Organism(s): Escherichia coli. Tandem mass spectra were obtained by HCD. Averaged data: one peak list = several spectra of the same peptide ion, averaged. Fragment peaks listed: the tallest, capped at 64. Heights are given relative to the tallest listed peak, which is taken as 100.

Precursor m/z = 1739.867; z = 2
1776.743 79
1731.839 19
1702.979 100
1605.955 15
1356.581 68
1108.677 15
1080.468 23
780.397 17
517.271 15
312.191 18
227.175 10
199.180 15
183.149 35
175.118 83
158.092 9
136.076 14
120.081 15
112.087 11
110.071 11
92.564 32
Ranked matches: {"LIPITSQNRIPLLQN[Deamidated]GTFDFECGSTTNNVER": "60%"}
Identified fragments:
175.118,y1
517.271,y4
1080.468,y10
1356.581,y12
1776.743,y16
227.175,b2
1702.979,b15
158.092,y1-NH3
199.180,a2
312.191,internal PIT
112.087,R-NH3 immonium
120.081,F immonium